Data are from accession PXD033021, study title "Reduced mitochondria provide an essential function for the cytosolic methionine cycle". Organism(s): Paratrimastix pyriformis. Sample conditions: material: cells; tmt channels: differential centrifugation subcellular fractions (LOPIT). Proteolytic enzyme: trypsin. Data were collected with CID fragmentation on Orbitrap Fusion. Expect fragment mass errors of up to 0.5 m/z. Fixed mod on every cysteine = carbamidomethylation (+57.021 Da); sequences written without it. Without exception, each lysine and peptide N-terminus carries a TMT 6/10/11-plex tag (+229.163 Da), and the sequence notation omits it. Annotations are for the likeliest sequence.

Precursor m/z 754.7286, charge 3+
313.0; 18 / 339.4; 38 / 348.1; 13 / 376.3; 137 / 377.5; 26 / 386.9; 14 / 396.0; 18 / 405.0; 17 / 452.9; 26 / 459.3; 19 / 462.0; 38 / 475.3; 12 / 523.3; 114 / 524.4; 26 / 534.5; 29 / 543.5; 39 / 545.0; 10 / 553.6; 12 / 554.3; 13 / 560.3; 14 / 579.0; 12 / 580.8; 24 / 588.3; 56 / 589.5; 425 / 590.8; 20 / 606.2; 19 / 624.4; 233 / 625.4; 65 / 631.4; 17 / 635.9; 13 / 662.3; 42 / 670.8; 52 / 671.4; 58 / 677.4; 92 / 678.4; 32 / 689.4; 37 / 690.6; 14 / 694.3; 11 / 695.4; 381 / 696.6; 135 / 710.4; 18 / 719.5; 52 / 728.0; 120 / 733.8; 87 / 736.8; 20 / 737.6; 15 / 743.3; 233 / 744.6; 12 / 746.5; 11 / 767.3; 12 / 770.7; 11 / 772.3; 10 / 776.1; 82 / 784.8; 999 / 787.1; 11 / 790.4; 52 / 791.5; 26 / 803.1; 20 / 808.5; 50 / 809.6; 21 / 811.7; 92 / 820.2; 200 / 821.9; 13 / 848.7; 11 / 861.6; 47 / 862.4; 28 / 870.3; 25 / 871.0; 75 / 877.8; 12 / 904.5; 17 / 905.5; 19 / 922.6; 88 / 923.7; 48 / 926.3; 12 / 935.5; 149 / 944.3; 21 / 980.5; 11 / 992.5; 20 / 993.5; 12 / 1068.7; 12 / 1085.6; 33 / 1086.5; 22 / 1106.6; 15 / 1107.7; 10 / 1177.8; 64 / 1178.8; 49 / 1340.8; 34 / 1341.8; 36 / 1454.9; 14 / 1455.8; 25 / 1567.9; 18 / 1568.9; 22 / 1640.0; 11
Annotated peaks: 376.3 is y1 +K, 523.3 is y2 +M(ox), 624.4 is y3 +T, 695.4 is y4 +A, 808.5 is y5 +I, 922.6 is y6 +N, 462.0 is y6(2+), 1085.6 is y7 +Y, 543.5 is y7(2+), 588.3 is b4, 689.4 is b5 +T, 790.4 is b6 +T, 992.5 is b8 +SD, 1177.8 is b10 +NA, 589.5 is b10(2+), 1340.8 is b11 +Y, 670.8 is b11(2+), 784.8 is b13(2+) +NI, 820.2 is b14(2+) +A, 677.4 is y4-18, 1455.8 is y11-17, 861.6 is b15-18(2+), 728.0 is b12(2+) or y11-18(2+), 377.5 is y1 isotope, 524.4 is y2 isotope, 625.4 is y3 isotope, 696.6 is y4 isotope, 809.6 is y5 isotope, 923.7 is y6 isotope, 993.5 is b8 isotope, 1086.5 is y7 isotope, 1178.8 is b10 isotope
Leading candidate: SGTITTSDNAYNIATM(ox)K (99%)
PTMs: oxidation on M16
Chemical formula: C90[13C]8H162N22[15N]2O34S
Calculated mass: 2261.1615 Da
Mass error: +1.1 ppm
Intensity explained: 68%
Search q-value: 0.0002